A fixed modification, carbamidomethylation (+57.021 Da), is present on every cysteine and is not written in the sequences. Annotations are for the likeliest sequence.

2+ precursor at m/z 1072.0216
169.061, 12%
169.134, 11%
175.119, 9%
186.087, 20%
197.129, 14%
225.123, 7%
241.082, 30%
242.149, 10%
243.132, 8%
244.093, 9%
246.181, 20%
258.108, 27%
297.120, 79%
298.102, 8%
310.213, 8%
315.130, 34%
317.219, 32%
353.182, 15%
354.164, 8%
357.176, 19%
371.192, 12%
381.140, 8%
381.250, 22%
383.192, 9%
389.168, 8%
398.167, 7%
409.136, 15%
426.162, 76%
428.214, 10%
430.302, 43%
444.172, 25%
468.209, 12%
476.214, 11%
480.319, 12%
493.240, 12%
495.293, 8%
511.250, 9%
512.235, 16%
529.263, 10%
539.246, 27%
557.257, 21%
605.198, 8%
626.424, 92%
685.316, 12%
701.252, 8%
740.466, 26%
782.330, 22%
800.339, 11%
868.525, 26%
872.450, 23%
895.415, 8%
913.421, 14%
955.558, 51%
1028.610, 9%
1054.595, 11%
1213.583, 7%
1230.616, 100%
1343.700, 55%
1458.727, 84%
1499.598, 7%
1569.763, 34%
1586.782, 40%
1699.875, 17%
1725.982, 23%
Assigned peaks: 169.061 is b2-H2O, 169.134 is PV-CO internal, 186.087 is GQ internal, 197.129 is PV internal, 225.123 is EL-H2O internal, 242.149 is LQ internal, 243.132 is EL internal, 244.093 is QD internal, 246.181 is y2, 258.108 is QE internal, 297.120 is b3-H2O, 298.102 is b3-NH3, 310.213 is PVL internal, 315.130 is b3, 317.219 is y3, 353.182 is QEL-H2O internal, 357.176 is LQD internal, 371.192 is QEL internal, 381.250 is PVLA internal, 426.162 is b4-H2O, 428.214 is GQEL internal, 430.302 is y4, 444.172 is b4, 480.319 is PVLAV internal, 529.263 is a5, 539.246 is b5-H2O, 557.257 is b5, 626.424 is y6, 685.316 is b6, 740.466 is y7, 782.330 is b7-H2O, 800.339 is b7, 868.525 is y9, 895.415 is b8-H2O, 913.421 is b8, 955.558 is y10, 1213.583 is y12-NH3, 1230.616 is y12, 1343.700 is y13, 1458.727 is y14, 1499.598 is b14-H2O, 1569.763 is y15-NH3, 1586.782 is y15, 1699.875 is y16
Proposed sequence: EGQELQDLCDSGANPVLAVK
ID confidence: near certain
Runners-up: nothing close
Share of listed intensity explained: 83%
Cleavages seen: 13 of 19
Neutral mass: 2142.029 Da

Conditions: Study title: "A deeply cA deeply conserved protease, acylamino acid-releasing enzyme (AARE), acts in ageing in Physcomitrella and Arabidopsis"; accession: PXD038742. Sample details: organism: Physcomitrella patens. Cleavage enzyme: trypsin. These spectra were measured on Q Exactive.